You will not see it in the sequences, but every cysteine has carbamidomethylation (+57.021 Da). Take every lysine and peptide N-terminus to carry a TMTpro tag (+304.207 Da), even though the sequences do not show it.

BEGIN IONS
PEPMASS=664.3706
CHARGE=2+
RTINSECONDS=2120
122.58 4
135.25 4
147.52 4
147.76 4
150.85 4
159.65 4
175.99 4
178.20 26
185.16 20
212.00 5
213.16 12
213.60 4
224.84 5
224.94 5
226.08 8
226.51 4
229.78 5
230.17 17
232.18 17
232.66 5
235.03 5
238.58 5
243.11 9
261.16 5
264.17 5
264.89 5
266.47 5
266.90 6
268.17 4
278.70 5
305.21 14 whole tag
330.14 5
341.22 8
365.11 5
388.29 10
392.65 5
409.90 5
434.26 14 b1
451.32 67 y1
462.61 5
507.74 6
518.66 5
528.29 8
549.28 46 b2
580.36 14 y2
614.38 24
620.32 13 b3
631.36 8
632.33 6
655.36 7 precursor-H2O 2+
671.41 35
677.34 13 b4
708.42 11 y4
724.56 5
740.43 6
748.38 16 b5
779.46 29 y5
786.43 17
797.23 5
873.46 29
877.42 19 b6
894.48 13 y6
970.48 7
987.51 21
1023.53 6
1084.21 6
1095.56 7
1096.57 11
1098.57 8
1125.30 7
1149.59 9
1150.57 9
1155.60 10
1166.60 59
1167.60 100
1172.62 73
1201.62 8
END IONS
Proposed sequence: EDAGAEK (confident, 99%)
Molecular formula: C44[13C]14H96N10[15N]4O20
Monoisotopic mass: 1326.7276 Da
Precursor mass error: -0.7 ppm
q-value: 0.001
From protein: Protein unc-45 homolog A (Unc45a, Q99KD5)
Residues: 184-190

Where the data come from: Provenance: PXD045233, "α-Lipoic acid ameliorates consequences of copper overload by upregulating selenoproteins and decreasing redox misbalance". Derived from Mus musculus. The peptides result from digestion with trypsin. Fragmentation was done with HCD.